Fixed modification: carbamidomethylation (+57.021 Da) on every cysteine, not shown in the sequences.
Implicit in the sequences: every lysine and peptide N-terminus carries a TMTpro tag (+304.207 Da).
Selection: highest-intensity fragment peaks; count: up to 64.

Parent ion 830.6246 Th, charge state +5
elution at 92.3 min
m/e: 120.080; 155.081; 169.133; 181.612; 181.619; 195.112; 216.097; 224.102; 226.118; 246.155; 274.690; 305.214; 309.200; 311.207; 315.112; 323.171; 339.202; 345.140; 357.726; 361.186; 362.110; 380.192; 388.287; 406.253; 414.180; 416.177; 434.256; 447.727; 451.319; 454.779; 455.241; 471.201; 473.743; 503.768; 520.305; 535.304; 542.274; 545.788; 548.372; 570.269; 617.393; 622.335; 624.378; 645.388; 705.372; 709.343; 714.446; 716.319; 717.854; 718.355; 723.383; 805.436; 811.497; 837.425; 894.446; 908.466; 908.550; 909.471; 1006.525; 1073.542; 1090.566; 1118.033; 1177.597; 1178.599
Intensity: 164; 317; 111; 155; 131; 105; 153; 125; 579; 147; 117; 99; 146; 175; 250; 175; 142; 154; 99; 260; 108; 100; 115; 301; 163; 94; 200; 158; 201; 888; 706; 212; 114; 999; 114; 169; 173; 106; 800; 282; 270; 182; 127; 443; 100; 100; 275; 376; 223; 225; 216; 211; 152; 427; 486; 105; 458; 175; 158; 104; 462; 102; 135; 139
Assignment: ETSTNGPVSQEAFSVTGPAAPGCVGVPGALPPPS(ph)PK
Reliability: 0.90
Bond coverage: 12 of 35; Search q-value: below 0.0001; Protein: E3 ubiquitin-protein ligase ZNF598 (ZNF598, Q86UK7); Protein's organism: Homo sapiens; Precursor neutral mass: 4148.087 Da; Order not shown by the fragments: P7-V8, Q10-L30, P32-S34
Assigned peaks:
mz,ion
503.768,y6^2+
454.779,y6-H3PO4^2+
548.372,y2
455.241,y5^2+
226.118,int. GPA
894.446,b6
1090.566,b8
908.550,y6-H3PO4
837.425,b5
155.081,int. GP
406.253,y5-H3PO4^2+
570.269,int. PGCVGV
714.446,y4-H3PO4
617.393,y3-H3PO4
315.112,int. PGC
723.383,b4
471.201,int. PGCVG
451.319,y1
434.256,b1
622.335,b3
909.471,y5
535.304,b2
120.080,imm F
414.180,int. PGCV
1006.525,y6
345.140,int. SQE
216.097,int. TN
811.497,y5-H3PO4
309.200,y3-H3PO4^2+
339.202,int. PGAL
1178.599,b9 iso1
1177.597,b9
274.690,y2^2+
362.110,int. PPS(ph)
195.112,int. PP
1073.542,b8-NH3
705.372,b4-H2O
305.214,cleaved tag
357.726,y4-H3PO4^2+
416.177,int. SQEA

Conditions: The sample was obtained from Homo sapiens. Sample details: strain: RPE1; material: cells; tmt mix: wild type and Cdh1 mutant, barasertib and untreated. The proteins had been digested by trypsin. Recorded with HCD fragmentation (instrument: Orbitrap Eclipse).